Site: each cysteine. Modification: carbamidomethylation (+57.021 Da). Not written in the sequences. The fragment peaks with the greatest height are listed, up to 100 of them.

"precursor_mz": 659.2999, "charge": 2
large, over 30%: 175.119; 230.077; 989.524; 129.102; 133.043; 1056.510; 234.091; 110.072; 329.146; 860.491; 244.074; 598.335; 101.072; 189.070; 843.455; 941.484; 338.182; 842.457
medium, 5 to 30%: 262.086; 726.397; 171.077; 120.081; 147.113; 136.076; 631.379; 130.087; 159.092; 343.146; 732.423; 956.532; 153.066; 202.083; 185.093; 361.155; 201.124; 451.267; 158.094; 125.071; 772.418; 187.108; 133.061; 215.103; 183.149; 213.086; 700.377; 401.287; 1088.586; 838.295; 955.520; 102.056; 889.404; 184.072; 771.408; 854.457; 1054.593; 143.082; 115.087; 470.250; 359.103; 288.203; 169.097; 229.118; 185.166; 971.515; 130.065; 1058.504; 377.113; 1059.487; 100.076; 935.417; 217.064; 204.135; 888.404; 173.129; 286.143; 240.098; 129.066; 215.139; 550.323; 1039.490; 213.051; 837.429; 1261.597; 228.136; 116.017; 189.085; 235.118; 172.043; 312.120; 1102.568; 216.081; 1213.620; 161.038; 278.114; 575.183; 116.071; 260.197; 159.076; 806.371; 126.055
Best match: CTDSQQFLYR
Estimated confidence: 99%
Mods: only the fixed ones | Formula: C56H84N16O19S | Calculated mass: 1316.5819 Da | Mass error: +2.5 ppm | Backbone bonds with an ion: 8 of 9 | Neutral mass: 1316.585 Da | Order not fixed by the main ion series: C1-T2
Peak annotations: 101.072 = imm Q; 120.081 = imm F; 133.043 = a1; 136.076 = imm Y; 158.094 = y1-NH3; 175.119 = y1; 234.091 = a2; 244.074 = b2-H2O; 262.086 = b2; 338.182 = y2; 359.103 = b3-H2O; 377.113 = b3; 451.267 = y3; 575.183 = b5-NH3; 598.335 = y4; 726.397 = y5; 837.429 = y6-NH3; 854.457 = y6; 941.484 = y7; 1039.490 = y8-NH3; 1056.510 = y8

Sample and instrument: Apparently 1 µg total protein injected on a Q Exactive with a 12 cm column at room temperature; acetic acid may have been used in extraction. Protein cleavage by trypsin. Fragmentation technique: HCD.